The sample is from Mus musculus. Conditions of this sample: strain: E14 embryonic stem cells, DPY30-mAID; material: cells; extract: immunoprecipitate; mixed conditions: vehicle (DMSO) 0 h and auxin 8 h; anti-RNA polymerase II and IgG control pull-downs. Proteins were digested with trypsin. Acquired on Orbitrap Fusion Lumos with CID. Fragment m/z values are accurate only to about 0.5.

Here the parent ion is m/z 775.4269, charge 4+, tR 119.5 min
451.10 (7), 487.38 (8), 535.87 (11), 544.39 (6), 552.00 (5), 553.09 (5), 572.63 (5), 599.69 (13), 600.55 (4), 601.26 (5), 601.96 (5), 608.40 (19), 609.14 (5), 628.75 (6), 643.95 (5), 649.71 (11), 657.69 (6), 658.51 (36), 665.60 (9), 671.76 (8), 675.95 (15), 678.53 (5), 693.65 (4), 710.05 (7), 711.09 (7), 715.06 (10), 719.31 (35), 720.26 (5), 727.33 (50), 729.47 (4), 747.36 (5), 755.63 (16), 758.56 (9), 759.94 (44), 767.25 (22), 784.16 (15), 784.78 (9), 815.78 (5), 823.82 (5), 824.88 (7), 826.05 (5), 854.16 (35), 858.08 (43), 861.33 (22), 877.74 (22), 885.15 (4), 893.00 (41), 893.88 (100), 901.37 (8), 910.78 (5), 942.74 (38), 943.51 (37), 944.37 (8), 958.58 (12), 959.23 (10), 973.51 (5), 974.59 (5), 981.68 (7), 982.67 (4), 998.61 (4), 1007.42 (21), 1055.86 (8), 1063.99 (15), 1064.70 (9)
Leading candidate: LIGDAAK[TMTpro]NQVAM[Oxidation]NPTNTVFDAK[TMTpro]R [80%]
Identified fragments: 487.38 b7++; 608.40 b9++; 693.65 b11++; 767.25 b12++; 784.16 y11++; 893.00 y13++; 942.74 y14++; 958.58 y21+++; 973.51 b7; 1063.99 y16++